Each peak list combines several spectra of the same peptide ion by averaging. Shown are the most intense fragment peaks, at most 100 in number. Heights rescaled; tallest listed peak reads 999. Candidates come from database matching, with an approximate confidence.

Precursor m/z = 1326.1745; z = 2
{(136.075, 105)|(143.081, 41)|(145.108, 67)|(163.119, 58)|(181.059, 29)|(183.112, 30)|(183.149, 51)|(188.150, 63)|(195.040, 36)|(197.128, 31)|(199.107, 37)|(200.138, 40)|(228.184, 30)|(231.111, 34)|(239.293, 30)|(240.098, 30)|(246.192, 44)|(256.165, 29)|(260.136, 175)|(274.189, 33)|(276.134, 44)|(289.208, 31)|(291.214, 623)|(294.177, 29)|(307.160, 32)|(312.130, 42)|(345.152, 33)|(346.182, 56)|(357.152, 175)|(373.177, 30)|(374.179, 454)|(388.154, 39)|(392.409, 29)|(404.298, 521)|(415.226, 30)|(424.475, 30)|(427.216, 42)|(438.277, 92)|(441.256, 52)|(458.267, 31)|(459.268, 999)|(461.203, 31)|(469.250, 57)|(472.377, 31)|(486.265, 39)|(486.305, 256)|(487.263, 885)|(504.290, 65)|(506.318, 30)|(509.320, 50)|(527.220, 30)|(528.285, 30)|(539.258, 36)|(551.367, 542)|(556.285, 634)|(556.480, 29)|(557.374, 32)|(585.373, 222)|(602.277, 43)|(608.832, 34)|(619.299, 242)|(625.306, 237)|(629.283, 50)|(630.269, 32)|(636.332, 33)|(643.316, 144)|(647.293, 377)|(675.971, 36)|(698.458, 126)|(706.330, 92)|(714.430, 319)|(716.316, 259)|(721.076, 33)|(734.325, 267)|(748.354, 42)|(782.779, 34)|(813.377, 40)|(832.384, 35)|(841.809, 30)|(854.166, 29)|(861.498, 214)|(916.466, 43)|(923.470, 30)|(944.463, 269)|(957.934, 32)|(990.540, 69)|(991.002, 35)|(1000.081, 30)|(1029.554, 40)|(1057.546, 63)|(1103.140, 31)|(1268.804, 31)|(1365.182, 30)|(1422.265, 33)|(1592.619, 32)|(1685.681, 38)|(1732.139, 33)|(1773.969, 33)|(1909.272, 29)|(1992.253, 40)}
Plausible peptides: {"[+144.1021]-DNIC[+57.0215]SPLINNTFQEFYFLK[+144.1021]": 0.99}
PTMs: an iTRAQ 4-plex tag on the N-terminus, carbamidomethylation on C4 and an iTRAQ 4-plex tag on K19; Chemical formula: C117[13C]6H183N27[15N]2O34S; Calculated mass: 2650.3345 Da; Explained intensity: 65%
Annotated peaks:
136.075	Imm-Y
145.108	whole tag
260.136	b1
274.189	y1-NH3
276.134	internal FQ
291.214	y1
346.182	a2
357.152	b2-NH3
374.179	b2
404.298	y2
438.277	internal PLIN
459.268	a3
469.250	b3-H2O
487.263	b3
551.367	y3
619.299	a4
629.283	b4-H2O
630.269	b4-NH3
647.293	b4
706.330	a5
714.430	y4
716.316	b5-H2O
734.325	b5
861.498	y5
916.466	a7
944.463	b7
990.540	y6
1029.554	a8
1057.546	b8

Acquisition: The sample comes from Plasmodium falciparum. The method of fragmentation was HCD.